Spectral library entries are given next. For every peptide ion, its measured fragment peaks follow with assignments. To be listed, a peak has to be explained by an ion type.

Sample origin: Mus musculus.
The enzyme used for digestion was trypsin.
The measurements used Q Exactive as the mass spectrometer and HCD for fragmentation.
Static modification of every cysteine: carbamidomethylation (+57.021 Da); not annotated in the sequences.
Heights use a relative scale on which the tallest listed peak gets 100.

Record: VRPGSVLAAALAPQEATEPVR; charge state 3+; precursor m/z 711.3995
175.119 6 y(1)
226.120 10 internal PQ
355.161 6 internal PQE
371.240 10 y(3)
390.739 22 b(8)^2
426.259 33 b(9)^2
461.776 33 b(10)^2
513.764 43 y(9)^2
549.287 7 y(10)^2
672.363 11 y(6)
801.405 10 y(7)
851.499 12 b(9)
922.549 43 b(10)
929.475 9 y(8)
1026.519 100 y(9)
1035.620 10 b(11)
1097.544 11 y(10)
1106.669 41 b(12)
Confidence: secure, 99%

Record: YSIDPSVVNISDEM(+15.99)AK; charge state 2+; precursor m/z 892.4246
129.101 4 y(1)-H2O
136.075 55 imm(Y)
185.092 19 internal PS
201.122 14 y(2)-NH3
218.151 5 y(2)
223.107 46 a(2)
229.118 5 internal ID
233.092 10 b(2)-H2O
251.102 93 b(2)
266.149 21 internal PSV-H2O
284.160 24 internal PSV
316.149 29 internal SID
346.174 23 b(3)-H2O
364.185 6 b(3)
365.187 9 y(3)
383.226 16 internal PSVV
479.213 47 b(4)
494.231 10 y(4)
497.268 5 internal PSVVN
609.257 8 y(5)
610.355 8 internal PSVVNI
621.320 10 y(12)-CH4SO^2
632.287 17 y(6)-CH4SO
653.321 61 y(12)^2
678.272 8 y(6)-H2O
696.282 70 y(6)
809.368 19 y(7)
859.415 25 y(8)-CH4SO
883.903 6 parent-NH3^2
923.409 56 y(8)
958.486 37 y(9)-CH4SO
1022.475 71 y(9)
1121.542 22 y(10)
1241.632 65 y(12)-CH4SO
1305.632 100 y(12)
1356.665 8 y(13)-CH4SO
1420.657 28 y(13)
Confidence: secure, 99%